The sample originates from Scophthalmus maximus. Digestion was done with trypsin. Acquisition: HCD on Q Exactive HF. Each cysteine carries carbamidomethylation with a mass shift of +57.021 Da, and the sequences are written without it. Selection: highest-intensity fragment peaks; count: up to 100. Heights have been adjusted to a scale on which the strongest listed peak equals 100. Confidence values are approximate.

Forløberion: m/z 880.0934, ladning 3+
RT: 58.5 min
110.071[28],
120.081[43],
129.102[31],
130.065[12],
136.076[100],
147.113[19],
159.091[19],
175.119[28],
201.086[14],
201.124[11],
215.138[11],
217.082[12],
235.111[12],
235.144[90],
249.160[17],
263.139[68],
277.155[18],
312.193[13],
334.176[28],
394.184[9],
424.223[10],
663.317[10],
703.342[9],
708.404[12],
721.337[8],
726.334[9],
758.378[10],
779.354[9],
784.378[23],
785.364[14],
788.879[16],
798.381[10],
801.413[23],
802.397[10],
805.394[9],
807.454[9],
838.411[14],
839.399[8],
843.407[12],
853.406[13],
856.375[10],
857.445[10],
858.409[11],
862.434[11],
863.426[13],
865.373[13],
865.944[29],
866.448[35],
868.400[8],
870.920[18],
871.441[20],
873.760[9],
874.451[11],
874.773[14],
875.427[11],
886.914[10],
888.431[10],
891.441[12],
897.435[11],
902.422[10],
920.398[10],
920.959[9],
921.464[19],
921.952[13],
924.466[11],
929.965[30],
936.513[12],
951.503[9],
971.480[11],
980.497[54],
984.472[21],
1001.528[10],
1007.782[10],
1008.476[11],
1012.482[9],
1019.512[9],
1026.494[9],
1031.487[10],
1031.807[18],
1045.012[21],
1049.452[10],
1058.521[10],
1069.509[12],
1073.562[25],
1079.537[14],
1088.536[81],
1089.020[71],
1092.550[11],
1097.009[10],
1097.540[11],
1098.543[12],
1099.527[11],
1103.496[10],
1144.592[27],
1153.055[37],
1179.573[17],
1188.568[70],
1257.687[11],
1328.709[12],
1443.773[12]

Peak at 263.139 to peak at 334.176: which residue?
It works out to 71.037, which fits alanine (A) (residue mass 71.037).

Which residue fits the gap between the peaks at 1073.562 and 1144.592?
The step is 71.030; alanine (A) has residue mass 71.037 and matches it.

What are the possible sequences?
VYAESETQESADALAHEVSLAVYR, probability 99%

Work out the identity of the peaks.
Imm-H = 110.071, Imm-Y = 136.076, y1+ = 175.119, int(AE) = 201.086, int(SL) = 201.124, int(ES) = 217.082, a2+ = 235.144, b2+ = 263.139, b3+ = 334.176, y6+ = 708.404, y15++ = 801.413, y16++ = 865.944, y16++ 13C = 866.448, y17-H2O++ = 920.959, y17-NH3++ = 921.464, y17++ = 929.965, y8+ = 936.513, y18-H2O++ = 971.480, y18++ = 980.497, y19++ = 1045.012, y9+ = 1073.562, y20-H2O++ = 1079.537, y20++ = 1088.536, y10+ = 1144.592, y21++ = 1153.055, y22-H2O++ = 1179.573, y22++ = 1188.568, y11+ = 1257.687, y12+ = 1328.709, y13+ = 1443.773

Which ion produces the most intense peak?
m/z 136.076 corresponds to Imm-Y, i.e. the immonium ion of tyrosine.

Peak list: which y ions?
y1, y6, y8, y9, y10, y11, y12, y13, y15, y16, y17, y18, y19, y20, y21 and y22.

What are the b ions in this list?
b2 and b3.